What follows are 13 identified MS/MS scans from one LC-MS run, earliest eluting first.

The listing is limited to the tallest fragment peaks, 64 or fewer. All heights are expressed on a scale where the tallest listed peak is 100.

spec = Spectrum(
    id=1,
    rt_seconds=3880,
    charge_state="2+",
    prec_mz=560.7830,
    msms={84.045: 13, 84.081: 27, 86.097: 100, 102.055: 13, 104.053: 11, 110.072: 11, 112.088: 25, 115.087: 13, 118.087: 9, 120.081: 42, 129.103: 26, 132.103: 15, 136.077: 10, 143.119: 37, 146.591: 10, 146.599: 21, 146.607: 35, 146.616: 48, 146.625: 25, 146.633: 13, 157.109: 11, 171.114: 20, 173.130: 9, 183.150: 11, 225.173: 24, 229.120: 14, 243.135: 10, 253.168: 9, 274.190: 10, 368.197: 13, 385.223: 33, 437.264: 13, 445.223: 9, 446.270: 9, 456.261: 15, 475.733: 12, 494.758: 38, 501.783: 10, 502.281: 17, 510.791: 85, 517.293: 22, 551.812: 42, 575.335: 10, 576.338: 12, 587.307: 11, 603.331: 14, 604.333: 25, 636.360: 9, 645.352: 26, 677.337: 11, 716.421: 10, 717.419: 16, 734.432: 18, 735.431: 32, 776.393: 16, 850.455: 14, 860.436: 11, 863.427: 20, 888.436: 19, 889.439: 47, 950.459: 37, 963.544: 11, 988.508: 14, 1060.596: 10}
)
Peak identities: 118.087 -> y1 +V | 274.190 -> y2 +R | 517.293 -> y4 +GW | 645.352 -> y5 +Q | 776.393 -> y6 +M | 863.427 -> y7 +S | 950.459 -> y8 +S | 475.733 -> y8++ | 171.114 -> b2 +GL | 143.119 -> a2 | 84.045 -> Q-NH3 immonium | 86.097 -> L/I immonium | 104.053 -> M immonium | 112.088 -> R-NH3 immonium
Candidate: GLSSMQGWRV
Est. probability: 99%
Next best: none
Elemental formula: C48H77N15O14S
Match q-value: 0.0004
Stretches of unproven order: G1-L2, G7-W8

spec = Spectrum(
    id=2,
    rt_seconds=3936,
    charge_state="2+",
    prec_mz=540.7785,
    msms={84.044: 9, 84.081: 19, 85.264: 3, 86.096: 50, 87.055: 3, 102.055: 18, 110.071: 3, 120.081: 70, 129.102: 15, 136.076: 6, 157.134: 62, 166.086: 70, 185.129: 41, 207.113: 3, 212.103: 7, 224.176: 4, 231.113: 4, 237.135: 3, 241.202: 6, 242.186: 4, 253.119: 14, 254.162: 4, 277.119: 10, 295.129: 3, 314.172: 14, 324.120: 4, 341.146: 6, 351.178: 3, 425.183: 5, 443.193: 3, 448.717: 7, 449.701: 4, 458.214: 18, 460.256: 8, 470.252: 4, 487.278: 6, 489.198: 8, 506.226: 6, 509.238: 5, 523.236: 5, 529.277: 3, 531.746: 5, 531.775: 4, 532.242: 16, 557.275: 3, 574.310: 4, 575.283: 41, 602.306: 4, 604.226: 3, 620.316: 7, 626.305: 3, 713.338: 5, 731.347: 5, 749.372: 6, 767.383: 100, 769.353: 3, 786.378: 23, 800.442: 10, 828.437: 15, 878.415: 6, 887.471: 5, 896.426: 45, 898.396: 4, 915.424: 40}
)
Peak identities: 166.086 -> y1 +F | 253.119 -> y2 +S | 767.383 -> y7 | 896.426 -> y8 +E | 448.717 -> y8++ | 185.129 -> b2 +AL | 314.172 -> b3 +E | 828.437 -> b8 | 749.372 -> y7-H2O | 878.415 -> y8-H2O | 157.134 -> a2 | 800.442 -> a8 | 531.775 -> precursor-H2O++ | 254.162 -> int(PR) | 602.306 -> int(PRGGFS) | 84.044 -> E-H2O immonium | 86.096 -> L/I immonium | 102.055 -> E immonium | 120.081 -> F immonium
Candidate: ALEPRGGFSF
Est. probability: 90%
Next best: none
Elemental formula: C50H73N13O14
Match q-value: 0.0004
Species: Homo sapiens
Stretches of unproven order: A1-L2, P4-F8

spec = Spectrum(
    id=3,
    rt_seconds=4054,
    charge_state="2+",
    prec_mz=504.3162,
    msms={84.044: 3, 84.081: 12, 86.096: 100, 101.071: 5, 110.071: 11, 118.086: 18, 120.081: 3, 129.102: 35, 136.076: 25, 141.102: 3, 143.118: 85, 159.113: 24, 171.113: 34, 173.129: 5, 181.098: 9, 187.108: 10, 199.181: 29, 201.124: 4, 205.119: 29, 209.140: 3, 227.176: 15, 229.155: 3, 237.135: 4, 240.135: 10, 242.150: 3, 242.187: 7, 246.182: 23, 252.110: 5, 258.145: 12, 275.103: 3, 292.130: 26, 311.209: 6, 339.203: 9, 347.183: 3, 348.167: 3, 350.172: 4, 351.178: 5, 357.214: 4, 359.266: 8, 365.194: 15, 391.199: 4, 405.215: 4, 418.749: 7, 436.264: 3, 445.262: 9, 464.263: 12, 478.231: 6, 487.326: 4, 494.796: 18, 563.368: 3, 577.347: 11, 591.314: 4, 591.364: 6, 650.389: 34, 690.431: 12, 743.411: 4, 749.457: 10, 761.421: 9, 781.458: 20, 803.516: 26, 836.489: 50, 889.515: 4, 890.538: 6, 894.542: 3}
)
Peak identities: 118.086 -> y1 +V | 205.119 -> y2 +S | 781.458 -> y7 | 894.542 -> y8 +I | 227.176 -> b2 +II | 591.364 -> b5 +INH | 690.431 -> b6 +V | 803.516 -> b7 +I | 187.108 -> y2-H2O | 199.181 -> a2 | 563.368 -> a5 | 351.178 -> int(NHV) | 365.194 -> int(INH) | 464.263 -> int(INHV) | 86.096 -> L/I immonium | 110.071 -> H immonium
Candidate: IIINHVISV
Est. probability: 99%
Next best: none
Elemental formula: C47H82N12O12
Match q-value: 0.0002
Species: Homo sapiens
Stretches of unproven order: I3-H5
Apparently also in the isolation window: GLSVYQIKV/2 at m/z 503.80, with 171.113 -> b2 | 246.182 -> y2 | 258.145 -> b3 | 357.214 -> b4 | 359.266 -> y3 | 487.326 -> y4 | 650.389 -> y5 | 749.457 -> y6 | 761.421 -> b7 | 836.489 -> y7 | 889.515 -> b8

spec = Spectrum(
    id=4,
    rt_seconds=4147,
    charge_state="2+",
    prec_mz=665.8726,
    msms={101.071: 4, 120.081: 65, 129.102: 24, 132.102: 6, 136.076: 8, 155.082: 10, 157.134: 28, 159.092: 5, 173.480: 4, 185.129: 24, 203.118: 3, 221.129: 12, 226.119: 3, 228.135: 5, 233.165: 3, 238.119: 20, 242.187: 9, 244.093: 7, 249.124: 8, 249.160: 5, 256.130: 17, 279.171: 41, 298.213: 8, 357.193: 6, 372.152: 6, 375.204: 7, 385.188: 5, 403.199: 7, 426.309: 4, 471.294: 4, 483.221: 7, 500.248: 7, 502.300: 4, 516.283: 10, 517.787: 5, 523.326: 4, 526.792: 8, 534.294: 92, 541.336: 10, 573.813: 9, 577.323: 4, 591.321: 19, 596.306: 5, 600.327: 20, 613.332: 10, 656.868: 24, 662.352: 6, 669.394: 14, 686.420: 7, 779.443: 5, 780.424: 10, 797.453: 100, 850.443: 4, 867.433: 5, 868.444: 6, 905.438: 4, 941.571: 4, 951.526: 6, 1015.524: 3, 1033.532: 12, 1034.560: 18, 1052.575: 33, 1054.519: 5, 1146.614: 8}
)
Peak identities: 132.102 -> y1 +L | 279.171 -> y2 +F | 534.294 -> y5 +PGT | 662.352 -> y6 +Q | 905.438 -> y8 +DQ | 1033.532 -> y9 +K | 1146.614 -> y10 +L | 573.813 -> y10++ | 185.129 -> b2 +AL | 298.213 -> b3 +L | 426.309 -> b4 +K | 541.336 -> b5 +D | 669.394 -> b6 +Q | 797.453 -> b7 +Q | 951.526 -> b9 +PG | 1052.575 -> b10 +T | 526.792 -> b10++ | 600.327 -> b11++ +F | 516.283 -> y5-H2O | 1015.524 -> y9-H2O | 523.326 -> b5-H2O | 779.443 -> b7-H2O | 780.424 -> b7-NH3 | 1034.560 -> b10-H2O | 517.787 -> b10-H2O++ | 591.321 -> b11-H2O++ | 157.134 -> a2 | 656.868 -> precursor-H2O++ | 155.082 -> int(PG) | 221.129 -> int(TF-CO) | 226.119 -> int(QP) | 238.119 -> int(PGT-H2O) | 242.187 -> int(LK) | 244.093 -> int(DQ) | 249.124 -> int(TF) | 256.130 -> int(PGT) | 372.152 -> int(DQQ) | 403.199 -> int(PGTF) | 500.248 -> int(KDQQ) | 101.071 -> Q immonium | 120.081 -> F immonium
Candidate: ALLKDQQPGTFL
Est. probability: 99%
Next best: none
Elemental formula: C61H99N15O18
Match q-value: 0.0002
Species: Homo sapiens
Stretches of unproven order: A1-L2, P8-G9

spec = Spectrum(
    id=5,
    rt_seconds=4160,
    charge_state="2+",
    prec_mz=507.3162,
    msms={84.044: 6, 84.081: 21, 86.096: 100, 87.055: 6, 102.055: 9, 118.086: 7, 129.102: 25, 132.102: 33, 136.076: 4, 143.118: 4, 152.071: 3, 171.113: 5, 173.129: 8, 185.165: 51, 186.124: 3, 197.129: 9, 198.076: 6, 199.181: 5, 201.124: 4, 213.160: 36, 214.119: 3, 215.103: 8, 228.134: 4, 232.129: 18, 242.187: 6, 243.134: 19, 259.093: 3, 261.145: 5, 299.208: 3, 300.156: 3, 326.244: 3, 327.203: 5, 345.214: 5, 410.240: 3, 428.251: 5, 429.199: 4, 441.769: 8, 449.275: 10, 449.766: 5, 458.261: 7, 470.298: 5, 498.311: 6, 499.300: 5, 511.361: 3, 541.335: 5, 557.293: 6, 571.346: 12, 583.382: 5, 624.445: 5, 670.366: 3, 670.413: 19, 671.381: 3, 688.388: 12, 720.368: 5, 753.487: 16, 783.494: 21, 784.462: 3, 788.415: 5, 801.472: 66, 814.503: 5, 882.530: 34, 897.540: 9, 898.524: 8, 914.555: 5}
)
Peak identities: 132.102 -> y1 +I | 261.145 -> y2 +E | 688.388 -> y6 | 801.472 -> y7 +I | 914.555 -> y8 +I | 213.160 -> b2 +VI | 326.244 -> b3 +I | 511.361 -> b5 +KG | 624.445 -> b6 +L | 753.487 -> b7 +E | 882.530 -> b8 +E | 441.769 -> b8++ | 243.134 -> y2-H2O | 185.165 -> a2 | 498.311 -> precursor-H2O++ | 143.118 -> int(GL-CO) | 171.113 -> int(GL) | 186.124 -> int(KG) | 242.187 -> int(IK) | 259.093 -> int(EE) | 299.208 -> int(IKG) | 300.156 -> int(GLE) | 428.251 -> int(KGLE) | 429.199 -> int(GLEE) | 84.044 -> E-H2O immonium | 84.081 -> K-NH3 immonium | 86.096 -> L/I immonium | 102.055 -> E immonium
Candidate: VIIKGLEEI
Est. probability: 99%
Next best: none
Elemental formula: C47H84N10O14
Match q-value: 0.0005
Species: Homo sapiens
Stretches of unproven order: K4-G5
Apparently also in the isolation window: SLKEIVINV/2 at m/z 507.81, with 118.086 -> y1 | 201.124 -> b2 | 232.129 -> y2 | 345.214 -> y3 | 458.261 -> b4 | 571.346 -> b5 | 670.413 -> b6 | 783.494 -> b7 | 814.503 -> y7 | 897.540 -> b8

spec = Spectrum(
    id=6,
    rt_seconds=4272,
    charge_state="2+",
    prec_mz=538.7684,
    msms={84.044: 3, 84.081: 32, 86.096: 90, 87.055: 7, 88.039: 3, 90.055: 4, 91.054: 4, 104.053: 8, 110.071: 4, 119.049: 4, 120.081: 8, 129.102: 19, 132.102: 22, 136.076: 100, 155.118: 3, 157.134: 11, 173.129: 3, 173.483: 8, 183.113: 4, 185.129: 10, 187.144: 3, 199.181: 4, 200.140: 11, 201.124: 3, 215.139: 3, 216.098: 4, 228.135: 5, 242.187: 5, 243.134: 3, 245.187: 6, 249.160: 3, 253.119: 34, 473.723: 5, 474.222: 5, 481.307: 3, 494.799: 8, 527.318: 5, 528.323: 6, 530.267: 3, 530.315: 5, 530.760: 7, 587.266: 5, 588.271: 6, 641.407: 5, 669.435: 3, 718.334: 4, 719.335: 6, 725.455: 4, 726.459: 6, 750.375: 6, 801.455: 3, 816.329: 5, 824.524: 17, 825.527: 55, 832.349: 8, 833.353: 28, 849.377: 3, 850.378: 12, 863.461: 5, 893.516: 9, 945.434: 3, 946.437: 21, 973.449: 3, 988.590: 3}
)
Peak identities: 132.102 -> y1 +L | 245.187 -> y2 +L | 242.187 -> b2 +KL | 587.266 -> b5 +DDD | 832.349 -> b7 +MN | 945.434 -> b8 +L | 588.271 -> y5-NH3 | 84.081 -> K-NH3 immonium | 86.096 -> L/I immonium | 87.055 -> N immonium | 88.039 -> D immonium | 104.053 -> M immonium
Candidate: KLDDDMNLL
Est. probability: 98%
Next best: none
Elemental formula: C45H77N11O17S
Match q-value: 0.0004
Species: Homo sapiens
Stretches of unproven order: K1-L2, M6-N7

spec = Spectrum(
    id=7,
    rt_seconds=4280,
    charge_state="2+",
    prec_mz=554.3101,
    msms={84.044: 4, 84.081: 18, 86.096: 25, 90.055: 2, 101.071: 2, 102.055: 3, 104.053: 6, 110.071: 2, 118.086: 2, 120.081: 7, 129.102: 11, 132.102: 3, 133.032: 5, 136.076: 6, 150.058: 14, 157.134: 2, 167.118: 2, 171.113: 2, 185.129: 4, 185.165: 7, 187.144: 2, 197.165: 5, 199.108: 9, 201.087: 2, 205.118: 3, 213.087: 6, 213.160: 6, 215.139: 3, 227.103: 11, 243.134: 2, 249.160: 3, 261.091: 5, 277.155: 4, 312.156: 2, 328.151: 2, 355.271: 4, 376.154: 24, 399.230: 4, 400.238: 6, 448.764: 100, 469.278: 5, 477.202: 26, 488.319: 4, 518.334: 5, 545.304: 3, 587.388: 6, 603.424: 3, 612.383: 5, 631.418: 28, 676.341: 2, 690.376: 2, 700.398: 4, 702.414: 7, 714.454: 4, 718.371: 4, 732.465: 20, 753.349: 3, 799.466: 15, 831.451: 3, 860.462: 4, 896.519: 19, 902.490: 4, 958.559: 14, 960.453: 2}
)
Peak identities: 150.058 -> y1 +M | 376.154 -> y3 +PE | 477.202 -> y4 +T | 753.349 -> y6 +YI | 355.271 -> b3 +KIL | 518.334 -> b4 +Y | 631.418 -> b5 +I | 732.465 -> b6 +T | 958.559 -> b8 +PE | 261.091 -> y2-H2O | 714.454 -> b6-H2O | 603.424 -> a5 | 545.304 -> precursor-H2O++ | 328.151 -> int(TPE) | 84.044 -> E-H2O immonium | 84.081 -> K-NH3 immonium | 86.096 -> L/I immonium | 102.055 -> E immonium | 104.053 -> M immonium | 136.076 -> Y immonium
Candidate: KILYITPEM
Est. probability: 99%
Next best: none
Elemental formula: C52H86N10O14S
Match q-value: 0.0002
Species: Homo sapiens
Stretches of unproven order: K1-L3, P7-E8
Apparently also in the isolation window: VLPPDVLTRV/2 at m/z 554.84, with 118.086 -> y1 | 213.160 -> b2 | 488.319 -> y4 | 587.388 -> y5 | 702.414 -> y6 | 799.466 -> y7 | 896.519 -> y8

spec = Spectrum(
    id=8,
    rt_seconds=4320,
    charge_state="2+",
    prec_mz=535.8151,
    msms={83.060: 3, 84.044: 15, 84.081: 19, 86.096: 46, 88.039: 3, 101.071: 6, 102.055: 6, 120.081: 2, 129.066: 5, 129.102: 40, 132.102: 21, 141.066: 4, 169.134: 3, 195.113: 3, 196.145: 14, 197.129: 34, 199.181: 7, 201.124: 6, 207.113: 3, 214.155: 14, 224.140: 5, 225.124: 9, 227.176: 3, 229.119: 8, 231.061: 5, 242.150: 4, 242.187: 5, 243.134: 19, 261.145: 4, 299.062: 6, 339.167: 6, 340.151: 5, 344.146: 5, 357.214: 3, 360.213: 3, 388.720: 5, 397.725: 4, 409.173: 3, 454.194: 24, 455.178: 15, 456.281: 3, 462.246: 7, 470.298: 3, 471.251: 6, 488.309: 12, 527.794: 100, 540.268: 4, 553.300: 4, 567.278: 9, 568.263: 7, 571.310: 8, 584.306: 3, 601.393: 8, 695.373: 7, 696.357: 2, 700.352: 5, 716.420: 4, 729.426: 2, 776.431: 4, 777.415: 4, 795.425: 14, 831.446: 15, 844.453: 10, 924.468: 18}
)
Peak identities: 132.102 -> y1 +L | 729.426 -> y6 | 844.453 -> y7 +D | 227.176 -> b2 +LL | 199.181 -> a2 | 84.044 -> E-H2O immonium | 86.096 -> L/I immonium | 88.039 -> D immonium | 101.071 -> Q immonium | 102.055 -> E immonium
Candidate: LLDEAQRLL
Est. probability: 90%
Next best: none
Elemental formula: C47H83N13O15
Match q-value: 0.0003
Stretches of unproven order: E4-L8
Apparently also in the isolation window: QLDDLKVEL/2 at m/z 536.80, with 242.150 -> b2 | 261.145 -> y2 | 360.213 -> y3 | 488.309 -> y4 | 601.393 -> y5 | 716.420 -> y6 | 831.446 -> y7

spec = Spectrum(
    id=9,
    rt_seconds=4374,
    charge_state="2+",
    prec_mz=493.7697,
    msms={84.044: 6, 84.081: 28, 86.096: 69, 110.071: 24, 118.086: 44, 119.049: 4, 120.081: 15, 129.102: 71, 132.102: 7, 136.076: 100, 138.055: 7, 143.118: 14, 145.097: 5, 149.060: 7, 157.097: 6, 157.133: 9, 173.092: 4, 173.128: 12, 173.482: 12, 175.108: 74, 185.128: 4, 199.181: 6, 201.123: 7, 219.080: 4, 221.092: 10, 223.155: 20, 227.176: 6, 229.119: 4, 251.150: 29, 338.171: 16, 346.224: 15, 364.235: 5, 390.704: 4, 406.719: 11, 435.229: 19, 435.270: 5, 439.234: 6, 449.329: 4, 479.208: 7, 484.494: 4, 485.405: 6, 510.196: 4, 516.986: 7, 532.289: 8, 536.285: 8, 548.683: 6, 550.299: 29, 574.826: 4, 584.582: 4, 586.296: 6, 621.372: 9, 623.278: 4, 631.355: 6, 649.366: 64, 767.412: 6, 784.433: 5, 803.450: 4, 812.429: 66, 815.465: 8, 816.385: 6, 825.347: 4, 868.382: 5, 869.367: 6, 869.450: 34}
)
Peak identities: 118.086 -> y1 +V | 175.108 -> y2 +G | 338.171 -> y3 +Y | 251.150 -> b2 +HL | 364.235 -> b3 +L | 435.270 -> b4 +A | 550.299 -> b5 +D | 649.366 -> b6 +V | 812.429 -> b7 +Y | 406.719 -> b7++ | 869.450 -> b8 +G | 435.229 -> b8++ | 157.097 -> y2-H2O | 346.224 -> b3-H2O | 532.289 -> b5-H2O | 631.355 -> b6-H2O | 223.155 -> a2 | 621.372 -> a6 | 784.433 -> a7 | 157.133 -> int(LA-CO) | 185.128 -> int(LA) | 199.181 -> int(LL-CO) | 221.092 -> int(YG) | 227.176 -> int(LL) | 86.096 -> L/I immonium | 110.071 -> H immonium | 136.076 -> Y immonium
Candidate: HLLADVYGV
Est. probability: 99%
Next best: none
Elemental formula: C46H71N11O13
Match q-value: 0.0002
Species: Homo sapiens
Stretches of unproven order: H1-L2

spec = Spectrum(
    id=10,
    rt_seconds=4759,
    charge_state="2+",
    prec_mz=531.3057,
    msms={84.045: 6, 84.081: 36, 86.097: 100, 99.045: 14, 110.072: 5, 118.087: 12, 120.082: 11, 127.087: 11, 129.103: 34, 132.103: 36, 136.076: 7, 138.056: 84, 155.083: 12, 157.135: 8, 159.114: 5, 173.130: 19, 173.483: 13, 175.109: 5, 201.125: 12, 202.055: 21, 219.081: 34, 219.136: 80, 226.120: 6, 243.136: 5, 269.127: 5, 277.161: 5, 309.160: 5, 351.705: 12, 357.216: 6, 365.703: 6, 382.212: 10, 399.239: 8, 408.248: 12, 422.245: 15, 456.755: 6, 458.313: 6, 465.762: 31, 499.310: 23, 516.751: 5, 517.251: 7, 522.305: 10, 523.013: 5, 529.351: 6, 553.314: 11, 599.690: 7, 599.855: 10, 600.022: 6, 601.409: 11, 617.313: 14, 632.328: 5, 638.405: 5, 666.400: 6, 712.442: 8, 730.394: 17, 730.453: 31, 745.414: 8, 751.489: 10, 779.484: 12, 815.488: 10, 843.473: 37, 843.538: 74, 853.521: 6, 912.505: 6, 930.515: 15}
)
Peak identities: 132.103 -> y1 +L | 219.136 -> y2 +S | 601.409 -> y5 +RLL | 730.453 -> y6 +E | 843.538 -> y7 +L | 219.081 -> b2 +AM[+15.9949] | 617.313 -> b5 +LER | 309.160 -> b5++ | 730.394 -> b6 +L | 365.703 -> b6++ | 422.245 -> b7++ +L | 930.515 -> b8 +S | 465.762 -> b8++ | 201.125 -> y2-H2O | 712.442 -> y6-H2O | 357.216 -> y6-NH3++ | 155.083 -> b2-CH4SO | 553.314 -> b5-CH4SO | 666.400 -> b6-CH4SO | 779.484 -> b7-CH4SO | 912.505 -> b8-H2O | 456.755 -> b8-H2O++ | 499.310 -> precursor-CH4SO++ | 522.305 -> precursor-H2O++ | 243.136 -> int(LE) | 399.239 -> int(LER) | 84.045 -> E-H2O immonium | 86.097 -> L/I immonium
Candidate: AM[+15.9949]LERLLSL
Est. probability: 99%
Next best: none
Elemental formula: C46H84N12O14S
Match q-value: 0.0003
Species: Homo sapiens
Stretches of unproven order: A1-M2

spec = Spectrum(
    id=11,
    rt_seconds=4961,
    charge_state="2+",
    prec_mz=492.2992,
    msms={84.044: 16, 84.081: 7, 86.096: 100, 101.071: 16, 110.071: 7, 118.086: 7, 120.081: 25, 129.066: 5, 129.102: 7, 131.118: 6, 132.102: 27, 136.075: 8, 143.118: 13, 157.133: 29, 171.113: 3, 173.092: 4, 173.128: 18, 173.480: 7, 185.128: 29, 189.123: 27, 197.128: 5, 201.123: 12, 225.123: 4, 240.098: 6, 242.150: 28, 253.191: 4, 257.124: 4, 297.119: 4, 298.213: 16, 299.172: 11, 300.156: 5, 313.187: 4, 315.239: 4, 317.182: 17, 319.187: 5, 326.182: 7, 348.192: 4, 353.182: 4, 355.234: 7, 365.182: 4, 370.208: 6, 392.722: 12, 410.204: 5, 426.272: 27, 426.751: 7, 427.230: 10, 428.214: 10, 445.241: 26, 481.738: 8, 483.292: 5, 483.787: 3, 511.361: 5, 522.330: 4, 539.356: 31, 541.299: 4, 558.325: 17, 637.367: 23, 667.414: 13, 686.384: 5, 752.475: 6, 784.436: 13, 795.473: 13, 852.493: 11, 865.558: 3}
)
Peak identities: 132.102 -> y1 +L | 189.123 -> y2 +G | 317.182 -> y3 +Q | 445.241 -> y4 +Q | 558.325 -> y5 +I | 686.384 -> y6 +Q | 185.128 -> b2 +AL | 298.213 -> b3 +L | 426.272 -> b4 +Q | 539.356 -> b5 +I | 667.414 -> b6 +Q | 795.473 -> b7 +Q | 852.493 -> b8 +G | 171.113 -> y2-H2O | 299.172 -> y3-H2O | 300.156 -> y3-NH3 | 427.230 -> y4-H2O | 428.214 -> y4-NH3 | 541.299 -> y5-NH3 | 522.330 -> b5-NH3 | 157.133 -> a2 | 511.361 -> a5 | 483.292 -> precursor-H2O++ | 483.787 -> precursor-NH3++ | 242.150 -> int(LQ) | 257.124 -> int(QQ) | 355.234 -> int(LLQ) | 370.208 -> int(QIQ) | 84.044 -> Q-NH3 immonium | 86.096 -> L/I immonium | 101.071 -> Q immonium
Candidate: ALLQIQQGL
Est. probability: 99%
Next best: none
Elemental formula: C44H78N12O13
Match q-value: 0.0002
Stretches of unproven order: A1-L2

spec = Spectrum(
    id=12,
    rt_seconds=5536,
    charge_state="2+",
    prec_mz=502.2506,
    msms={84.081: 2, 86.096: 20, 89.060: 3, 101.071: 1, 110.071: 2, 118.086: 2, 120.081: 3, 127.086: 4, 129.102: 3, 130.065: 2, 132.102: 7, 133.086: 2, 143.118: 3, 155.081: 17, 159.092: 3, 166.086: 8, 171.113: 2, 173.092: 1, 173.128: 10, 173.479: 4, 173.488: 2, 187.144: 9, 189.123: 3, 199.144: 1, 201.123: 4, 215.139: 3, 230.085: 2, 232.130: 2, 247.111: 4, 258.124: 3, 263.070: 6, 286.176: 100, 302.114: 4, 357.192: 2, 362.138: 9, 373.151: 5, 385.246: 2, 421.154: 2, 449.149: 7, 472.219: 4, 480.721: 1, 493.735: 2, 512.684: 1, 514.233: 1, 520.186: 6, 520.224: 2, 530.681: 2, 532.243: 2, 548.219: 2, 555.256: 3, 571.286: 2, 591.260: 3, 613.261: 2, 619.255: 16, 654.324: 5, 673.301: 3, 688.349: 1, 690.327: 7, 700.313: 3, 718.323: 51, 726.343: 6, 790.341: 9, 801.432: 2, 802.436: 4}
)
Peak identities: 132.102 -> y1 +L | 189.123 -> y2 +G | 286.176 -> y3 +P | 385.246 -> y4 +V | 247.111 -> b2 +VM[+15.9949] | 362.138 -> b3 +D | 548.219 -> b4 +W | 619.255 -> b5 +A | 718.323 -> b6 +V | 171.113 -> y2-H2O | 555.256 -> b5-CH4SO | 654.324 -> b6-CH4SO | 700.313 -> b6-H2O | 520.224 -> a4 | 591.260 -> a5 | 690.327 -> a6 | 493.735 -> precursor-NH3++ | 127.086 -> int(PG-CO) | 155.081 -> int(PG) | 258.124 -> int(WA) | 263.070 -> int(M[+15.9949]D) | 302.114 -> int(DW) | 357.192 -> int(WAV) | 373.151 -> int(DWA) | 449.149 -> int(M[+15.9949]DW) | 472.219 -> int(DWAV) | 520.186 -> int(M[+15.9949]DWA) | 86.096 -> L/I immonium | 159.092 -> W immonium
Candidate: VM[+15.9949]DWAVPGL
Est. probability: 99%
Next best: none
Elemental formula: C46H70N10O13S
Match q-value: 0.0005
Species: Homo sapiens
Stretches of unproven order: V1-M2

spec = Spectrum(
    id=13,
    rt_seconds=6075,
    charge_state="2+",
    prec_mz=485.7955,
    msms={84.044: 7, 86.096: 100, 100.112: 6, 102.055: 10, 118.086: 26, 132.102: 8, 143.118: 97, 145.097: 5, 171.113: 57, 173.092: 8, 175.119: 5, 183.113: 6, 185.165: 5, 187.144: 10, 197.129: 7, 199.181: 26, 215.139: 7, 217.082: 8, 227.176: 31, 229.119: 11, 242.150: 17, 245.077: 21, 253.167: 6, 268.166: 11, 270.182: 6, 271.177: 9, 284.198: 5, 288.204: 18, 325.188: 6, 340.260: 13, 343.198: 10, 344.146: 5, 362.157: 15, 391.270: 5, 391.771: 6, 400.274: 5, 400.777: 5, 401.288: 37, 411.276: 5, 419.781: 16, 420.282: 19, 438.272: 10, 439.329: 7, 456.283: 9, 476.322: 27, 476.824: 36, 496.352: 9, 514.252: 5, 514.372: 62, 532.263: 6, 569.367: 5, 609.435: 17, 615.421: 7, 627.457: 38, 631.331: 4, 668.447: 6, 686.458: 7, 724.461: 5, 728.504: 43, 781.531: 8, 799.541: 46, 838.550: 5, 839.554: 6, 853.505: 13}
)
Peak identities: 118.086 -> y1 +V | 362.157 -> y3 +DE | 532.263 -> y5 +GI | 631.331 -> y6 +V | 227.176 -> b2 +LL | 340.260 -> b3 +L | 439.329 -> b4 +V | 496.352 -> b5 +G | 609.435 -> b6 +I | 724.461 -> b7 +D | 853.505 -> b8 +E | 229.119 -> y2-H2O | 344.146 -> y3-H2O | 514.252 -> y5-H2O | 199.181 -> a2 | 270.182 -> int(LVG) | 84.044 -> E-H2O immonium | 86.096 -> L/I immonium | 102.055 -> E immonium
Candidate: LLLVGIDEV
Est. probability: 99%
Next best: none
Elemental formula: C45H79N9O14
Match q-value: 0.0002
Species: Homo sapiens
Stretches of unproven order: none

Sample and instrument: Sample: Homo sapiens. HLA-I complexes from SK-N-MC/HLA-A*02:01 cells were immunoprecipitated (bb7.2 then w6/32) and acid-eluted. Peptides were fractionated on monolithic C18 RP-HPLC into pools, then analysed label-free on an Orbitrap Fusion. Recorded for this sample: run type: fraction series; strain: SK-N-MC expressing HLA-A*02:01; material: cells; health: Ewing sarcoma; treatment: interferon gamma; dose: 100 IU/mL; time: 24 h; extract: HLA class I peptides (bb7.2 immunoprecipitation); fraction: 3. The experiment did not involve protease digestion of the sample. Fragmentation was carried out by HCD, with Orbitrap Fusion as the instrument.